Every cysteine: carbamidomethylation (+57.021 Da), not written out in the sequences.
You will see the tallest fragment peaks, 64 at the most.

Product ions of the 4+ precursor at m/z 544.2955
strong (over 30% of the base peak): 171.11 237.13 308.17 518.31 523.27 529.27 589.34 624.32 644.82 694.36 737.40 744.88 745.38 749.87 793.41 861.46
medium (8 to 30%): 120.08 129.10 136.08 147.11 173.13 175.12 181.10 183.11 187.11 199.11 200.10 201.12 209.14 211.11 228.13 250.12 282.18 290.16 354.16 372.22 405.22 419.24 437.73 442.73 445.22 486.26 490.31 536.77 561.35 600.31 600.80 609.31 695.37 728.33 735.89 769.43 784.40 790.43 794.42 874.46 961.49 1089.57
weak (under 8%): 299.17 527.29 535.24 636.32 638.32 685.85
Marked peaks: 175.12 -> y1, 523.27 -> y4, 624.32 -> y5, 737.40 -> y6, 874.46 -> y7, 437.73 -> y7^2, 961.49 -> y8, 609.31 -> y10^2, 644.82 -> y11^2, 694.36 -> y12^2, 744.88 -> y13^2, 793.41 -> y14^2, 529.27 -> y14^3, 237.13 -> b2, 308.17 -> b3, 405.22 -> b4, 518.31 -> b5, 589.34 -> b6, 600.80 -> y10-NH3^2, 685.85 -> y12-NH3^2, 784.40 -> y14-H2O^2, 290.16 -> b3-H2O, 769.43 -> b8-H2O, 209.14 -> a2, 561.35 -> a6, 171.11 -> int. VA, 173.13 -> int. TV-CO, 181.10 -> int. PT-H2O, 183.11 -> int. TV-H2O, 199.11 -> int. PT, 201.12 -> int. TV, 282.18 -> int. APL, 299.17 -> int. VAQ, 745.38 -> y13^2+i
Matches:
* HVAPLAPTVAQQSHLTPNHR	0.99
Formula: C95H152N32O27; Theoretical neutral mass: 2173.1505 Da; Precursor error: +1.1 ppm; Share of listed intensity explained: 73%; Backbone bonds with an ion: 15 of 19; From protein: Anillin-like protein 1 (ani-1, Q9XTT4); Neutral mass: 2173.153 Da

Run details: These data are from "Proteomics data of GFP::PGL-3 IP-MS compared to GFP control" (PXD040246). The sample was obtained from Caenorhabditis elegans. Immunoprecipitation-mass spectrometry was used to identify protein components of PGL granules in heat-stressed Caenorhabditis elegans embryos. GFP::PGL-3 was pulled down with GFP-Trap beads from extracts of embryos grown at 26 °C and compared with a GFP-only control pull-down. Experimental condition: material: embryos; treatment: heat stress (26 °C); extract: GFP-Trap immunoprecipitation. The enzyme used for digestion was trypsin. Fragmentation by HCD; spectra measured on Orbitrap Exploris 480.